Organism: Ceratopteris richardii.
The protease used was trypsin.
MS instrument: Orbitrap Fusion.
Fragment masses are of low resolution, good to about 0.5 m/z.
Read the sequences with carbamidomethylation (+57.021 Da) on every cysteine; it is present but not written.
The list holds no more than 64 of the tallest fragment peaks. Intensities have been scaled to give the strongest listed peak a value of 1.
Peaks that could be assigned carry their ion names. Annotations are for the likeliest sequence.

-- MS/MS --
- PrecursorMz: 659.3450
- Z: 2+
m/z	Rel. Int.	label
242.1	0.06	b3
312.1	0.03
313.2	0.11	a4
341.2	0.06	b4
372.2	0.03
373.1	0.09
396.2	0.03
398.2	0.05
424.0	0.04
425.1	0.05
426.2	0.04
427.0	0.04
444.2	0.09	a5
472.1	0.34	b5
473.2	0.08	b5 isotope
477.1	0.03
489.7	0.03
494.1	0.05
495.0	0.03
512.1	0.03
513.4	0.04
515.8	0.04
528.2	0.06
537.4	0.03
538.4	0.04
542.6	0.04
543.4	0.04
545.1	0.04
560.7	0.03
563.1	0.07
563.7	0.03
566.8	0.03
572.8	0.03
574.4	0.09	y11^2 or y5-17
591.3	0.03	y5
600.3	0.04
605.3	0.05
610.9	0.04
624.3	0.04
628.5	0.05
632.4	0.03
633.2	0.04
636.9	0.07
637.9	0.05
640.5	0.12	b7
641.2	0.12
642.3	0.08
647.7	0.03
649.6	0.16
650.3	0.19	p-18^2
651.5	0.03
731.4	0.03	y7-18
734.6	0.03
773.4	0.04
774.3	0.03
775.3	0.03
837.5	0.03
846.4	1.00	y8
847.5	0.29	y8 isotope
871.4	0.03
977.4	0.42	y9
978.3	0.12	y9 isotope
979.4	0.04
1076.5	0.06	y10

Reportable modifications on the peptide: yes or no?
No modification to report.

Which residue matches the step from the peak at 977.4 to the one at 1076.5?
The gap is 99.1, which matches valine (V), residue mass 99.1.

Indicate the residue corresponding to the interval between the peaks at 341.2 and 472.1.
A difference of 130.9 is observed; it matches methionine (M), residue mass 131.0.

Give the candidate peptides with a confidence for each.
VAAVMPASSSIER, probability 98%

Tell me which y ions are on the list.
y5, y8, y9 and y10.

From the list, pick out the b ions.
b3, b4, b5 and b7.

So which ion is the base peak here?
The peak at m/z 846.4 comes from y8, that is, the last 8 residues (PASSSIER), charge 1+.